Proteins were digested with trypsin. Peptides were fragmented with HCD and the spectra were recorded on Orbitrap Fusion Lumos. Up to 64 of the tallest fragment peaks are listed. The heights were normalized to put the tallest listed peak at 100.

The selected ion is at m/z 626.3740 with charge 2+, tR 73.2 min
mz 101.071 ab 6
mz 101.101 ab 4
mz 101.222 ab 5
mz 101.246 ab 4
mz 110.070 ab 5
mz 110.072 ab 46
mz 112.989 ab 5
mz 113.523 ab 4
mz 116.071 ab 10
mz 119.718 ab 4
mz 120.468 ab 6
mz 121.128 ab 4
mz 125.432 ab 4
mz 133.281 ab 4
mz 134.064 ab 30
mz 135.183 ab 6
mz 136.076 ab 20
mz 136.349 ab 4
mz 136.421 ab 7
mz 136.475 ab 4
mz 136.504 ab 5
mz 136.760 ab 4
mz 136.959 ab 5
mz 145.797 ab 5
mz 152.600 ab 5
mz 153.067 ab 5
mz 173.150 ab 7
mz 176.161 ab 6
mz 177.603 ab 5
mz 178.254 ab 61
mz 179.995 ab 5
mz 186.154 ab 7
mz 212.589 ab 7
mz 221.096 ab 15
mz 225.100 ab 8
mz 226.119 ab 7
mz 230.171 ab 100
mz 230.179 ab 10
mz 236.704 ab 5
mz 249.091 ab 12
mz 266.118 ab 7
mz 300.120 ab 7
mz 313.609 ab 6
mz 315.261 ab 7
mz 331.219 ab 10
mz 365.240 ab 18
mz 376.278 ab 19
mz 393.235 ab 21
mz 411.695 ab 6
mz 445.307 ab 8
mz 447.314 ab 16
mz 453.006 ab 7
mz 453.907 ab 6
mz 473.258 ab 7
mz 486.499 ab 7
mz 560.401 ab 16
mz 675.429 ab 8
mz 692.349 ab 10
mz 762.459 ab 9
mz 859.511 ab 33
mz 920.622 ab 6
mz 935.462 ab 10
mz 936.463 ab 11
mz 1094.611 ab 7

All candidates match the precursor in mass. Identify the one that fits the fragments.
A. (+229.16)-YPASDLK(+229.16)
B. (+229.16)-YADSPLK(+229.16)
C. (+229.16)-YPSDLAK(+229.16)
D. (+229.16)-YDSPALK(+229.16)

C fits best.

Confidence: very high
Assigned peaks: 136.076 (immonium Y); 230.171 (cleaved tag); 300.120 (internal PSD); 365.240 (a1); 376.278 (y1); 393.235 (b1); 447.314 (y2); 560.401 (y3); 675.429 (y4); 692.349 (b4); 762.459 (y5); 859.511 (y6)